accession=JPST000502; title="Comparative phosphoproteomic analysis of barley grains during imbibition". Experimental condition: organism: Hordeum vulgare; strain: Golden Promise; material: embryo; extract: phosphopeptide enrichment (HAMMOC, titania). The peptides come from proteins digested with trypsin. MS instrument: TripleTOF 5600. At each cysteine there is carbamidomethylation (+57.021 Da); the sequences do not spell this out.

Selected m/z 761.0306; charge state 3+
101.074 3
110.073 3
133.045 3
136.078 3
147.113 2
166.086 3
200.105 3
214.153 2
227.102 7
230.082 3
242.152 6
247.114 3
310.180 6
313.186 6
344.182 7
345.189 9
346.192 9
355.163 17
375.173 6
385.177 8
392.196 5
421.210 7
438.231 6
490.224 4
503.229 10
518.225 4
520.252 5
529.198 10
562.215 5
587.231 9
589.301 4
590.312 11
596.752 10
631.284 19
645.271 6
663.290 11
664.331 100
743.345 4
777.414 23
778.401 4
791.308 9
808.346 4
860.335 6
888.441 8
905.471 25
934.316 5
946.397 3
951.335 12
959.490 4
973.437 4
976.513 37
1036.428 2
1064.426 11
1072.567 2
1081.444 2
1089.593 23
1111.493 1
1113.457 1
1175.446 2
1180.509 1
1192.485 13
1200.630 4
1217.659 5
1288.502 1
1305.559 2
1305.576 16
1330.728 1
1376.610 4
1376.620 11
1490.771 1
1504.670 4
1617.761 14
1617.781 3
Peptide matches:
1) VM(ox)QQQCCLQLAQIPEQYK - confident
Molecular formula: C96H157N27O31S3; Calculated mass: 2280.0701 Da; Precursor mass error: -0.1 ppm; Share of listed intensity explained: 71%; Bond coverage: 15 of 17; Measured neutral mass: 2280.070 Da; Order not fixed by the main ion series: V1-M2, P14-E15
What each peak is:
- 147.11: y(1)+
- 310.18: y(2)+
- 438.23: y(3)+
- 664.33: y(5)+
- 777.41: y(6)+
- 905.47: y(7)+
- 976.51: y(8)+
- 1089.59: y(9)+
- 1217.66: y(10)+
- 1330.73: y(11)+
- 1490.77: y(12)+
- 247.11: b(2)+
- 375.17: b(3)+
- 503.23: b(4)+
- 631.28: b(5)+
- 791.31: b(6)+
- 951.34: b(7)+
- 1064.43: b(8)+
- 1192.49: b(9)+
- 1305.58: b(10)+
- 1376.61: b(11)+
- 1504.67: b(12)+
- 1617.76: b(13)+
- 421.21: y(3)-NH3+
- 888.44: y(7)-NH3+
- 959.49: y(8)-NH3+
- 1072.57: y(9)-NH3+
- 1200.63: y(10)-NH3+
- 934.32: b(7)-NH3+
- 1175.45: b(9)-NH3+
- 214.15: internal-LQ-CO
- 227.10: internal-PE
- 242.15: internal-LQ
- 313.19: internal-QLA
- 355.16: internal-PEQ
- 518.23: internal-PEQY
- 562.22: internal-QCCL
- 133.05: Imm-C(cam)
- 136.08: Imm-Y